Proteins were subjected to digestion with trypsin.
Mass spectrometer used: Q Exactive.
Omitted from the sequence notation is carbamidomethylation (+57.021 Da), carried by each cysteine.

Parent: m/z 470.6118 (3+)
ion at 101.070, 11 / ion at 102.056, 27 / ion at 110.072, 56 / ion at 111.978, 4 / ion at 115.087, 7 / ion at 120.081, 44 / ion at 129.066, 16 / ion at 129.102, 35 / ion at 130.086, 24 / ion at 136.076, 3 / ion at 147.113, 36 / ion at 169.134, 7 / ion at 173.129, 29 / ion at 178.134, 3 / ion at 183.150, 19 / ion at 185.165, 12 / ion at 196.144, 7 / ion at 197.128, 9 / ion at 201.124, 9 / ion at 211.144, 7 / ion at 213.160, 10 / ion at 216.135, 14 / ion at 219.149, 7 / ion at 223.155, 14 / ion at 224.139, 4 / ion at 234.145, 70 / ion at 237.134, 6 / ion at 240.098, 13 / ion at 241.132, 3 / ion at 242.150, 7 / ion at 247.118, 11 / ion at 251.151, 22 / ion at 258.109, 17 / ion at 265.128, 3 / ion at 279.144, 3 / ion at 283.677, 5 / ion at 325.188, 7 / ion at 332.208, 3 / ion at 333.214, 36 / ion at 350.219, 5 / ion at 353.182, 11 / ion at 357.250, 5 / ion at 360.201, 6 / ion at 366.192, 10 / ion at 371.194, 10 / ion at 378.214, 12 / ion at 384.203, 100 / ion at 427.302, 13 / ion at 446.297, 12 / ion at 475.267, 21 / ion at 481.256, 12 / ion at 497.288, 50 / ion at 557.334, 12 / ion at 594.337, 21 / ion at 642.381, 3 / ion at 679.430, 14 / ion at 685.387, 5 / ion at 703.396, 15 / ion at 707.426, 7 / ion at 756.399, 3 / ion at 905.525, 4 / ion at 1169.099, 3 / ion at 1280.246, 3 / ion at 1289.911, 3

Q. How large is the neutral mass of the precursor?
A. It is 1408.814 Da, since (m/z − 1.00728) × 3 gives that value.

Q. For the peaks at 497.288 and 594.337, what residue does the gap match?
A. Difference 97.049, in line with proline (P) (residue mass 97.053).

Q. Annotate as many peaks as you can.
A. 147.113: y1 +K | 234.145: y2 +S | 333.214: y3 +V | 446.297: y4 +I | 703.396: y6 +EQ | 384.203: b3 +FVH | 497.288: b4 +L | 594.337: b5 +P | 707.426: b6 +I | 129.102: y1-H2O | 130.086: y1-NH3 | 216.135: y2-H2O | 557.334: y5-NH3 | 685.387: y6-H2O | 366.192: b3-H2O | 219.149: a2 | 679.430: a6 | 183.150: int(LP-CO) | 185.165: int(IV-CO) | 211.144: int(LP) | 213.160: int(IV) | 223.155: int(HL-CO) | 237.134: int(VH) | 240.098: int(EQ-H2O) | 242.150: int(QI) | 251.151: int(HL) | 258.109: int(EQ) | 350.219: int(VHL) | 353.182: int(IEQ-H2O) | 371.194: int(IEQ) | 101.070: Imm-Q | 102.056: Imm-E | 110.072: Imm-H | 120.081: Imm-F

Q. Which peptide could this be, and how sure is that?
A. FVHLPIEQIVSK, probability 0.99

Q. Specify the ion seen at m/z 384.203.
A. m/z 384.203 corresponds to b3, i.e. the first 3 residues (FVH), charge 1+.

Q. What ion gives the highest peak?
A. The peak at m/z 384.203 is assigned to b3, which represents the first 3 residues (FVH), charge 1+.

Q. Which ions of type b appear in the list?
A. b3, b4, b5 and b6.

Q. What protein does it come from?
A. ATP-dependent 6-phosphofructokinase (pfk, S6A5C1, Treponema pedis), residues 402 to 413.